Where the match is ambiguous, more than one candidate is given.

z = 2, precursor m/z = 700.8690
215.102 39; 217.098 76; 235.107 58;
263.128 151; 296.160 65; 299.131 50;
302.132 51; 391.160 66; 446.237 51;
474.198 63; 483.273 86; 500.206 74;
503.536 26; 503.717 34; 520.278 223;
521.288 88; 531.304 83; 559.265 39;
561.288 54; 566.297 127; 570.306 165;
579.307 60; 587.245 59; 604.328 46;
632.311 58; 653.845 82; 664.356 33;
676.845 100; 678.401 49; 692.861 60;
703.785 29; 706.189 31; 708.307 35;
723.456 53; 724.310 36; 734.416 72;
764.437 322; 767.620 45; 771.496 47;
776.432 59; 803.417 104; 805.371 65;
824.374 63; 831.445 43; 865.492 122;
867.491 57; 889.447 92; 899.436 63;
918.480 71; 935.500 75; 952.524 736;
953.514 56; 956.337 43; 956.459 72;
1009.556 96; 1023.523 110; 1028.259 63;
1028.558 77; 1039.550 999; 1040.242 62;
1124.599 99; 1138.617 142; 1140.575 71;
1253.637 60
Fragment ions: y6 = 764.44 | y7 +T = 865.49 | y8 +S = 952.52 | y9 +S = 1039.55 | y9 2+ = 520.28 | y10 +V = 1138.62 | y11 +D = 1253.64 | b7 = 724.31 | y8-NH3 = 935.50 | b8-H2O = 805.37 | a2 = 235.11 | int. DV = 215.10 | int. DVS = 302.13
Match: FDVSSTSVFKQR
Estimated probability: 90%
Monoisotopic mass: 1399.7096 Da | Precursor error: +9.9 ppm | Share of listed intensity explained: 46% | Cleavages seen: 7 of 11 | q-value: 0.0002 | Source protein: Protein Niban 2 (NIBAN2, Q96TA1) | Position in protein: 421-432 | Neutral mass: 1399.723 Da

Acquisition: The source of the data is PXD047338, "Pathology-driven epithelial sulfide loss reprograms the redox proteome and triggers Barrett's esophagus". Sample from Homo sapiens. Recorded for this sample: material: esophageal biopsy. Digested with trypsin. Acquisition was done on timsTOF Pro 2.